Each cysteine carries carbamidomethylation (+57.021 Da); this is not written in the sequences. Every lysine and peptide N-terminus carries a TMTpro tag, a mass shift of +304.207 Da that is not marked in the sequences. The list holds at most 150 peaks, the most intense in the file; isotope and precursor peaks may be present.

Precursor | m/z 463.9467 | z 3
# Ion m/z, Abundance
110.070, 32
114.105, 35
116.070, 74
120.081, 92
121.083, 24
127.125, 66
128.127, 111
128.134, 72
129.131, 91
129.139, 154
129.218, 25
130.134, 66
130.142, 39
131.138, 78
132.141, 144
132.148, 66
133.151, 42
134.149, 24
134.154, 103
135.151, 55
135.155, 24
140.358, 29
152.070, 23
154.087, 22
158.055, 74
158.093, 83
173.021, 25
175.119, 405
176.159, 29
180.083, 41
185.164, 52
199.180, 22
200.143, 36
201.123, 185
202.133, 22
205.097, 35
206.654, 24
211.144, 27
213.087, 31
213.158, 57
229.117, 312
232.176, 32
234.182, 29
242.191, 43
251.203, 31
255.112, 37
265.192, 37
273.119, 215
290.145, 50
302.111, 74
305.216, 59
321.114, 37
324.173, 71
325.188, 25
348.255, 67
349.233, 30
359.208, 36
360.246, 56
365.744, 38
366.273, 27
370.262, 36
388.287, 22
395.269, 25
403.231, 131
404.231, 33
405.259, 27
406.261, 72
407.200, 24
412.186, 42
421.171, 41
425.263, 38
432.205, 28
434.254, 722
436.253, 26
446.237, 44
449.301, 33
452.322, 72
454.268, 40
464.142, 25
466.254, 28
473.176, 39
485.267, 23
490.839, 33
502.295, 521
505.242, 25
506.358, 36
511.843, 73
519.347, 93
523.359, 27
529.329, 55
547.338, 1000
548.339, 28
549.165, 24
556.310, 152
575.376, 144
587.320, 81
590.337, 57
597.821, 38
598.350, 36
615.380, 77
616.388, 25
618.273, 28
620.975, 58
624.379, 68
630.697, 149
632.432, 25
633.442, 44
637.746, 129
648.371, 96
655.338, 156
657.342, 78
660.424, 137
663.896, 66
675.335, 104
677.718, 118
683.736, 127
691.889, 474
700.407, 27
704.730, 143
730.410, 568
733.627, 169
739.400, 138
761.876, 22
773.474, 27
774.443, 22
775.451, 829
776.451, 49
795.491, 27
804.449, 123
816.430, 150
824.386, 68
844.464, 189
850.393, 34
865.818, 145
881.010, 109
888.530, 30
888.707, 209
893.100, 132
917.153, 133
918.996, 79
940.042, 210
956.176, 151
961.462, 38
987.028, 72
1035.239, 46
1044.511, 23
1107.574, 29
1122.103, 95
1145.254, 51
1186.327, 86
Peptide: EIIDLVLDR (0.99)
PTMs: only the fixed ones; Molecular formula: C56[13C]7H109N13[15N]2O19; Calculated mass: 1388.8200 Da; Intensity explained: 50%; Neutral mass: 1388.818 Da; Order taken from the database: none
Marked peaks: {"547.338": "b2", "775.451": "b4", "434.254": "b1", "730.410": "y6", "502.295": "y4", "175.119": "y1", "229.117": "int. ID", "273.119": "y2-NH3", "201.123": "int. ID-CO", "129.139": "tag reporter", "132.141": "tag reporter", "660.424": "b3", "403.231": "y3", "128.127": "tag reporter", "134.154": "tag reporter", "519.347": "a2", "129.131": "tag reporter", "158.093": "y1-NH3", "131.138": "tag reporter", "615.380": "y5", "128.134": "tag reporter", "406.261": "a1", "130.134": "tag reporter", "132.148": "tag reporter", "127.125": "tag reporter", "305.216": "tag ion", "213.158": "int. LV", "135.151": "tag reporter", "529.329": "b2-H2O", "185.164": "int. LV-CO", "290.145": "y2", "776.451": "b4 isotope", "133.151": "tag reporter", "130.142": "tag reporter", "598.350": "y5-NH3", "404.231": "y3 isotope", "888.530": "b5", "548.339": "b2 isotope", "616.388": "y5 isotope", "632.432": "a3", "134.149": "tag reporter", "135.155": "tag reporter", "485.267": "y4-NH3"}

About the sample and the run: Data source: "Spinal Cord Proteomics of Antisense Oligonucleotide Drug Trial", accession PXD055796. Species sampled: Homo sapiens. Post-mortem spinal cord tissue from C9orf72 ALS patients treated with the antisense oligonucleotide BIIB078, untreated C9orf72 ALS cases and controls was profiled by global proteomics to assess target engagement and proteome changes. Samples were TMT-multiplexed in two batches, each fractionated offline by high-pH reversed-phase chromatography. Sample conditions: run type: fraction series; material: spinal cord tissue; extract: high-pH reversed-phase peptide fraction; fraction: 23. Digestion enzyme: trypsin. Spectra were acquired by HCD fragmentation; the instrument was Orbitrap Astral.